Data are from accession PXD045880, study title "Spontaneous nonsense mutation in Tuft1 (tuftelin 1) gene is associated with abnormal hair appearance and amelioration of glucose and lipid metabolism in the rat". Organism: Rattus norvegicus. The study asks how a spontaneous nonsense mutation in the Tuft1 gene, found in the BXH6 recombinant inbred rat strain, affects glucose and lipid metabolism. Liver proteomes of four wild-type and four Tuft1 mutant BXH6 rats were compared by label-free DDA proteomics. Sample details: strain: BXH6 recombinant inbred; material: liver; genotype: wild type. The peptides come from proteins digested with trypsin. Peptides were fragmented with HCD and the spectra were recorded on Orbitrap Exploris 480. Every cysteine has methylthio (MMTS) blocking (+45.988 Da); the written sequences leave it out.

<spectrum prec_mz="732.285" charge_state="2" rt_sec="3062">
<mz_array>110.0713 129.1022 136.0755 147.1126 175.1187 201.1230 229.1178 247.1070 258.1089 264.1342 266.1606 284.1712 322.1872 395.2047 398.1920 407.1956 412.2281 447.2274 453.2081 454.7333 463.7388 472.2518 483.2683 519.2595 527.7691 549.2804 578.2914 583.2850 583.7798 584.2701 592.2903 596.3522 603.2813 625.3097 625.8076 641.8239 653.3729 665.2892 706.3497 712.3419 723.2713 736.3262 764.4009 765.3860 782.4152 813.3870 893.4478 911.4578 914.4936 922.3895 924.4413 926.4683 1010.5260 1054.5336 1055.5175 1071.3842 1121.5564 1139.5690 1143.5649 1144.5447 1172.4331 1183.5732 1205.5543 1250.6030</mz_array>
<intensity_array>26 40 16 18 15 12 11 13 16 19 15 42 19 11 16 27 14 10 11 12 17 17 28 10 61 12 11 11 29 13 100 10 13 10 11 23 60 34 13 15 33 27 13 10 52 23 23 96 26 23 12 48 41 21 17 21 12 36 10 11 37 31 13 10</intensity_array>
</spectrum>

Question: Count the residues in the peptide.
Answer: Peptide length = 12 residues.

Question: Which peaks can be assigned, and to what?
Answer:
  175.1187 y1+ +R
  453.2081 y3+ +YD
  665.2892 y5+ +PD
  736.3262 y6+ +A
  922.3895 y8+ +GE
  1071.3842 y9+ +C
  1172.4331 y10+ +T
  264.1342 a2+
  723.2713 prec-H2O++
  136.0755 imm(Y)

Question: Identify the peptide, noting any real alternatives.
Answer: QYTCGEAPDYDR
Estimated confidence: 99%
Alternatives: none

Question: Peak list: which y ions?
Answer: y1, y3, y5, y6, y8, y9 and y10.

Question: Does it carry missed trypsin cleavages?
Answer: No missed sites.

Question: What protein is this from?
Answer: Glutathione S-transferase Mu 5 (Gstm5, Q9Z1B2), residues 36 to 47.